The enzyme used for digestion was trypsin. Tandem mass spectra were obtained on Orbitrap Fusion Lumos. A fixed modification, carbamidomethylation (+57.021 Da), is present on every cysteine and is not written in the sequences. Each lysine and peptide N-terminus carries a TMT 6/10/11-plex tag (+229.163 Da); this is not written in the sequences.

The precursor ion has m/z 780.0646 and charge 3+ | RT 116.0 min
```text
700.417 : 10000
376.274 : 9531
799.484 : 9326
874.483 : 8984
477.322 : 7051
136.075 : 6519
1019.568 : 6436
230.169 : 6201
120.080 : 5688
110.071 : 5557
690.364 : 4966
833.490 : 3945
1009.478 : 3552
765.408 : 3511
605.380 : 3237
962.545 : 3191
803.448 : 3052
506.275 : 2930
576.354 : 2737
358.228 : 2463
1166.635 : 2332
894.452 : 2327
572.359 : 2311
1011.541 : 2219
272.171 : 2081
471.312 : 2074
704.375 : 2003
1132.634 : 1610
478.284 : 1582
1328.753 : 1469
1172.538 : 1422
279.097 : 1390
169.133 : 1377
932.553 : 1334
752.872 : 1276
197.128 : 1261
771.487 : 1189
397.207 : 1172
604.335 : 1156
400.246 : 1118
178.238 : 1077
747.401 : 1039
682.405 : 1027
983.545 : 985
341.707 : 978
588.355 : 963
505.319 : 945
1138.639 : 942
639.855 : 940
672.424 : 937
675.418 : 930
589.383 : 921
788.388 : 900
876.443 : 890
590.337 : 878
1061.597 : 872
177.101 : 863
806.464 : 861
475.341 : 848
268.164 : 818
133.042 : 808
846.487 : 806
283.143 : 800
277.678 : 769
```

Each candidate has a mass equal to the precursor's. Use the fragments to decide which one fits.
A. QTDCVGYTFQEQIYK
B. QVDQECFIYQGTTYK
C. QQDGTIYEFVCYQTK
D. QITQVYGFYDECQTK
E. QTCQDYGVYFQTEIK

Which one? D, QITQVYGFYDECQTK. Tally of matched b and y ions: 2 for A, 2 for B, 4 for C, 15 for D and 2 for E.

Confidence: confident
Interpreted peaks: [(376.27, "y1"), (477.32, "y2"), (605.38, "y3"), (765.41, "y4"), (894.45, "y5"), (1009.48, "y6"), (1172.54, "y7"), (358.23, "b1"), (471.31, "b2"), (572.36, "b3"), (700.42, "b4"), (799.48, "b5"), (962.55, "b6"), (1019.57, "b7"), (1166.64, "b8"), (588.36, "y3-NH3"), (747.40, "y4-H2O"), (876.44, "y5-H2O"), (682.41, "b4-H2O"), (672.42, "a4"), (771.49, "a5"), (1138.64, "a8"), (279.10, "int. YD"), (120.08, "imm. F"), (133.04, "imm. C(cam)"), (136.08, "imm. Y"), (230.17, "tag ion")]